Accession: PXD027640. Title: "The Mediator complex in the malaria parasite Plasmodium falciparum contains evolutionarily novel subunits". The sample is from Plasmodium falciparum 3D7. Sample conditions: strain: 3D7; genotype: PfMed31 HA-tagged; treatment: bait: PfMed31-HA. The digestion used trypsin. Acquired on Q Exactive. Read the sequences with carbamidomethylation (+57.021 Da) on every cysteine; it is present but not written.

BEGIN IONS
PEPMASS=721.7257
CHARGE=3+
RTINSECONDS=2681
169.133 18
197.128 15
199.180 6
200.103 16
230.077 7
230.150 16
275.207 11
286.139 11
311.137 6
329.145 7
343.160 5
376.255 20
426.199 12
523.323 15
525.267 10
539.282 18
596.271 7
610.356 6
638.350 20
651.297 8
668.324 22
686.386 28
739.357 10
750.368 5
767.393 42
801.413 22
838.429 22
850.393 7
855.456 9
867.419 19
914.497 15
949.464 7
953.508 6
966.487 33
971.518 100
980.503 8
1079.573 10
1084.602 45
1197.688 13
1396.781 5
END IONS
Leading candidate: VPVDNLEAQLIGLDYFTKK [secure, 98%]
Modified residues: none; Chemical formula: C100H159N23O30; Mass error: -3.3 ppm; Organism: Plasmodium falciparum; Neutral mass: 2162.155 Da
Assignments:
275.21,y2
376.26,y3
523.32,y4
686.39,y5
801.41,y6
914.50,y7
971.52,y8
1084.60,y9
1197.69,y10
1396.78,y12
197.13,b2
525.27,b5
638.35,b6
767.39,b7
838.43,b8
966.49,b9
1079.57,b10
953.51,y8-18
750.37,b7-17
949.46,b9-17
169.13,a2
610.36,a6
200.10,int(AQ)
230.08,int(DN)
230.15,int(TK)
286.14,int(GLD)
311.14,int(YF)
329.15,int(VDN)
343.16,int(DNL)
426.20,int(PVDN)
539.28,int(PVDNL)
668.32,int(PVDNLE)